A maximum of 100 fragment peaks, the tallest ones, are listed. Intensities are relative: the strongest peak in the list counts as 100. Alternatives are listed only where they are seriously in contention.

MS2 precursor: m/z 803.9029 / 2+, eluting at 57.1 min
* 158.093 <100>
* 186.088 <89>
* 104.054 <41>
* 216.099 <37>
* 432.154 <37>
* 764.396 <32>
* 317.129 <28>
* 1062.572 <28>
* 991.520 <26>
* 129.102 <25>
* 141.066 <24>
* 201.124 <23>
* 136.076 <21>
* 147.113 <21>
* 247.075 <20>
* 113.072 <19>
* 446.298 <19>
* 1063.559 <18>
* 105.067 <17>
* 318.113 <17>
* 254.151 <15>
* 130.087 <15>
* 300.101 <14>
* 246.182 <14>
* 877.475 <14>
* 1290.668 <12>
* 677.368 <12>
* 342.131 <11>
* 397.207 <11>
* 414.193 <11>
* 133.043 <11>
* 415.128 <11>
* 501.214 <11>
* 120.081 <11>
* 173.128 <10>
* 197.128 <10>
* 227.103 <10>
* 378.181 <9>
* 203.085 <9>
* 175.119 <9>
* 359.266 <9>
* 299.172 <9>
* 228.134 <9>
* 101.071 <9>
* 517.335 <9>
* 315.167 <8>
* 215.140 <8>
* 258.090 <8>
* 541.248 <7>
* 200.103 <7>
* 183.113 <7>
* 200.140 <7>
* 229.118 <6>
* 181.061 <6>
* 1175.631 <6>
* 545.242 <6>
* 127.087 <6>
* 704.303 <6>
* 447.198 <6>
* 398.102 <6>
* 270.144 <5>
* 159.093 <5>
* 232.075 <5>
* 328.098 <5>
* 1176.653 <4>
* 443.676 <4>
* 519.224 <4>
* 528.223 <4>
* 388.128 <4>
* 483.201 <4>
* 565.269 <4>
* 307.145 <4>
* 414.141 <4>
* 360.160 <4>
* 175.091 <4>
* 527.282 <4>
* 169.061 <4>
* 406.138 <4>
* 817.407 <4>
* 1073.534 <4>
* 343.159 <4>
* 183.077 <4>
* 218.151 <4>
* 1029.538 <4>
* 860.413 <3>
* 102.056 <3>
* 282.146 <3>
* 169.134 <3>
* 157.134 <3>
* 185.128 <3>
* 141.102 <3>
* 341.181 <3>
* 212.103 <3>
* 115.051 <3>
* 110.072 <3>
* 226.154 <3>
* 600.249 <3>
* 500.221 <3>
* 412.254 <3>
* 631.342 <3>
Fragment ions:
147.113,y1
246.182,y2
359.266,y3
446.298,y4
517.335,y5
677.368,y6
764.396,y7
877.475,y8
991.520,y9
1062.572,y10
1175.631,y11
1290.668,y12
186.088,b2
317.129,b3
432.154,b4
545.242,b5
129.102,y1-H2O
130.087,y1-NH3
169.061,b2-NH3
300.101,b3-NH3
414.141,b4-H2O
415.128,b4-NH3
528.223,b5-NH3
158.093,a2
157.134,int IA-CO
173.128,int LS-CO
175.091,int AM-CO
183.113,int LS-H2O
185.128,int IA
200.140,int NL-CO
201.124,int LS
203.085,int AM
228.134,int NL
229.118,int DI
232.075,int C[+57.0215]A
247.075,int MD
299.172,int IAN
315.167,int NLS
318.113,int AMD
360.160,int MDI
406.138,int SC[+57.0215]AS
412.254,int IANL
104.054,immonium M
133.043,immonium C(cam)
Sequence: NAMDIANLSC[+57.0215]ASLVK [confident, 99%]
Modified residues: carbamidomethylation on C10 | Elemental formula: C66H115N19O23S2 | Monoisotopic mass: 1605.7855 Da | Precursor error: +3.6 ppm | Explained intensity: 64% | Backbone bonds with an ion: 13 of 14

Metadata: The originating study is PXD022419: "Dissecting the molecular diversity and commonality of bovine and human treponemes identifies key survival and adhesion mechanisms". Recorded for this sample: material: cell pellet. Digested with trypsin. Acquisition was done on Q Exactive.